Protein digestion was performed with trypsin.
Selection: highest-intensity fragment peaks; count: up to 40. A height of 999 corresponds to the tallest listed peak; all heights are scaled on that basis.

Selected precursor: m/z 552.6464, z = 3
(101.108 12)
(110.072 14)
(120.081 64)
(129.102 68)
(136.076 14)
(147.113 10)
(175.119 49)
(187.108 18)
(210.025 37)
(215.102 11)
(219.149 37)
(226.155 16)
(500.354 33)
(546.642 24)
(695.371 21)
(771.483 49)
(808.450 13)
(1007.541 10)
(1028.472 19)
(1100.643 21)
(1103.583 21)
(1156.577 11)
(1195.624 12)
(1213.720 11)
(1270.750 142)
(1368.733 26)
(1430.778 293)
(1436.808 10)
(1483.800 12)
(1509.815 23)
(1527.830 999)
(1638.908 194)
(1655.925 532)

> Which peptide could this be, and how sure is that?
* KPC(cam)GILTDRDIVIR (99%)

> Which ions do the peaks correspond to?
y13 (1527.830) | p (1655.925) | y12 (1430.778) | y11 (1270.750) | y1 (175.119) | y6 (771.483) | y4 (500.354) | b12 (1368.733) | p-H2O^3+ (546.642) | y13-H2O (1509.815) | y9 (1100.643) | b2 (226.155) | a1 (101.108) | y10 (1213.720) | b10 (1156.577)

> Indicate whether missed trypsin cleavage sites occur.
Total missed: 1 (after R9).